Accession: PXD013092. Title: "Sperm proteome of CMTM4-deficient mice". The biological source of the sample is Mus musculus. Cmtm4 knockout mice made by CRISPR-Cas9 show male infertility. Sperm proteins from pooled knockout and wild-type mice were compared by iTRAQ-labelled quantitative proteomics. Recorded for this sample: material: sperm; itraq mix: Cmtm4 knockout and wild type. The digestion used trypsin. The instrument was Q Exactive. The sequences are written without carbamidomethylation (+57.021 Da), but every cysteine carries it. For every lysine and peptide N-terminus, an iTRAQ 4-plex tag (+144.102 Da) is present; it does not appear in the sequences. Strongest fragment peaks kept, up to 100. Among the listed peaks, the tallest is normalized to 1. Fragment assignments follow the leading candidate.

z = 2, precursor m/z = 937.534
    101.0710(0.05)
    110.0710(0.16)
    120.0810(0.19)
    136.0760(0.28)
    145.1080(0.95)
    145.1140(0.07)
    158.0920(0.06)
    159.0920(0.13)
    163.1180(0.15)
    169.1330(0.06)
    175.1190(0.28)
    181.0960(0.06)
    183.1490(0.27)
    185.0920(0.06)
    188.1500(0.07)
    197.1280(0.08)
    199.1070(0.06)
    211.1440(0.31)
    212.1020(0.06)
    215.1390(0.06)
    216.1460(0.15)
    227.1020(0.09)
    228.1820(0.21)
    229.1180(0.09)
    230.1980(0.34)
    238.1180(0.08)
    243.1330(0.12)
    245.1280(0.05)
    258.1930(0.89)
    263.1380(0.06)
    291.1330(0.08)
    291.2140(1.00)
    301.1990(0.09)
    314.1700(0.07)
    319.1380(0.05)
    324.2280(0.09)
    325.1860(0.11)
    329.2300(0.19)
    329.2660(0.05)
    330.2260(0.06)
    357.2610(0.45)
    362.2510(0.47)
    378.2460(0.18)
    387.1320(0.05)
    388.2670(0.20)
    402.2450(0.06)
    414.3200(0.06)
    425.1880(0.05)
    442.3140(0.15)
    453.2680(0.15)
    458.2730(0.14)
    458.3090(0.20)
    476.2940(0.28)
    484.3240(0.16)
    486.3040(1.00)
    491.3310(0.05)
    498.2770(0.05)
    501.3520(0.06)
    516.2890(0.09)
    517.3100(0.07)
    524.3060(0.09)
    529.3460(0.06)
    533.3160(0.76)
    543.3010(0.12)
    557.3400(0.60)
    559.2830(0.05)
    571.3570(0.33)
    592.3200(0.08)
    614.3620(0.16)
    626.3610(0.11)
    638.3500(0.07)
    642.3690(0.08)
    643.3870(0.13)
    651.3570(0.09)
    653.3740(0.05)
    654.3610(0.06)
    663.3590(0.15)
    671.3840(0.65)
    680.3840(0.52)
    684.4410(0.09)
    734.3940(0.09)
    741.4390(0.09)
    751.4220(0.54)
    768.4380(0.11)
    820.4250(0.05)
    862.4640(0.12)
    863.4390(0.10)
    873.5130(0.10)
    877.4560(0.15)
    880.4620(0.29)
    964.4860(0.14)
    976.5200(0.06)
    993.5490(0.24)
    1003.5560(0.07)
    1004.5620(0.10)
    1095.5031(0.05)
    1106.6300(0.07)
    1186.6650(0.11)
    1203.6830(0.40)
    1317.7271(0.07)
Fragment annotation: 291.2140 is y1 +K | 362.2510 is y2 +A | 476.2940 is y3 +N | 533.3160 is y4 +G | 680.3840 is y5 +F | 751.4220 is y6 +A | 880.4620 is y7 +E | 993.5490 is y8 +L | 1106.6300 is y9 +L | 1203.6830 is y10 +P | 1317.7271 is y11 +N | 258.1930 is b1 +I | 357.2610 is b2 +V | 486.3040 is b3 +E | 557.3400 is b4 +A | 671.3840 is b5 +N | 768.4380 is b6 +P | 516.2890 is y4-NH3 | 663.3590 is y5-NH3 | 734.3940 is y6-NH3 | 863.4390 is y7-NH3 | 976.5200 is y8-NH3 | 1186.6650 is y10-NH3 | 653.3740 is b5-H2O | 654.3610 is b5-NH3 | 230.1980 is a1 | 329.2660 is a2 | 458.3090 is a3 | 529.3460 is a4 | 643.3870 is a5 | 183.1490 is internal PL-CO | 211.1440 is internal PL | 212.1020 is internal NP | 215.1390 is internal LE-CO | 229.1180 is internal VE | 243.1330 is internal LE | 314.1700 is internal LEA | 319.1380 is internal FGN | 324.2280 is internal PLL | 325.1860 is internal NPL | 453.2680 is internal PLLE | 524.3060 is internal PLLEA | 120.0810 is Imm-F | 145.1080 is tag ion
Top hit: IVEANPLLEAFGNAK, 0.99
Modifications: only the fixed ones
Molecular formula: C80[13C]6H140N20[15N]2O24
Monoisotopic mass: 1873.0553 Da
Share of listed intensity explained: 68%
Source protein: Unconventional myosin-VI (Myo6, Q64331)
Residues: 182-196
Precursor neutral mass: 1873.053 Da